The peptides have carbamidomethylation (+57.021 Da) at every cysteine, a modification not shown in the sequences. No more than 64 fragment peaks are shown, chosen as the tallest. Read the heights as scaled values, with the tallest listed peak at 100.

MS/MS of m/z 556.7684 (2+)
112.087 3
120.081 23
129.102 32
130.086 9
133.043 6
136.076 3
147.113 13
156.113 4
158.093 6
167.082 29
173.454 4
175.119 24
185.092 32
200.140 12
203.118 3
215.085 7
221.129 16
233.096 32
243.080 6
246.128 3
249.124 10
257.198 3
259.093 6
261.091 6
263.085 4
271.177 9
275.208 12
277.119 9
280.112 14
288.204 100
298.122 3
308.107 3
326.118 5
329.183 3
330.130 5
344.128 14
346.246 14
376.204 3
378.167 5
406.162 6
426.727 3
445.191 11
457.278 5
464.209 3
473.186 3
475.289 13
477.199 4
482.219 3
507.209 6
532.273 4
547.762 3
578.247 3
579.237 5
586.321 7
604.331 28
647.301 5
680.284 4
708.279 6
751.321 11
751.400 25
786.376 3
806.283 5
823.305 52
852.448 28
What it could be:
1. EMTFEEAKK [firm]
Modified residues: none | Monoisotopic mass: 1111.5220 Da | Error: +0.3 ppm | Bond coverage: 7 of 8 | Organism: Fusobacterium nucleatum | Residues whose order the peaks leave open: E1-M2
Matched peaks:
112.087 3 n/a
120.081 23 imm(F)
129.102 32 y1-H2O
130.086 9 y1-NH3
133.043 6 n/a
136.076 3 n/a
147.113 13 y1
156.113 4 n/a
158.093 6 n/a
167.082 29 n/a
173.454 4 n/a
175.119 24 n/a
185.092 32 n/a
200.140 12 n/a
203.118 3 n/a
215.085 7 n/a
221.129 16 n/a
233.096 32 a2
243.080 6 b2-H2O
246.128 3 n/a
249.124 10 n/a
257.198 3 y2-H2O
259.093 6 n/a
261.091 6 b2
263.085 4 n/a
271.177 9 n/a
275.208 12 y2
277.119 9 n/a
280.112 14 n/a
288.204 100 n/a
298.122 3 n/a
308.107 3 n/a
326.118 5 n/a
329.183 3 internal EAK
330.130 5 internal EEA
344.128 14 b3-H2O
346.246 14 y3
376.204 3 y6^2
378.167 5 internal TFE
406.162 6 internal FEE
426.727 3 y7^2
445.191 11 n/a
457.278 5 y4-H2O
464.209 3 n/a
473.186 3 n/a
475.289 13 y4
477.199 4 internal FEEA
482.219 3 n/a
507.209 6 internal TFEE
532.273 4 n/a
547.762 3 p-H2O^2
578.247 3 n/a
579.237 5 n/a
586.321 7 y5-H2O
604.331 28 y5
647.301 5 n/a
680.284 4 n/a
708.279 6 n/a
751.321 11 n/a
751.400 25 y6
786.376 3 n/a
806.283 5 n/a
823.305 52 n/a
852.448 28 y7
Likely co-fragmented peptide: CFRDEDLR, 2+, precursor 555.75. Ions: 175.119 [y1], 288.204 [y2], 308.107 [b2], 464.209 [b3], 532.273 [y4], 579.237 [b4], 647.301 [y5], 708.279 [b5], 823.305 [b6]

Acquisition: The biological material was derived from Fusobacterium nucleatum subsp. nucleatum ATCC 23726. Experimental condition: strain: ATCC 23726; material: cells; genome: NZ_CP028109.1. The protease here was trypsin. The instrument in this experiment was Orbitrap Fusion; ions were fragmented by HCD.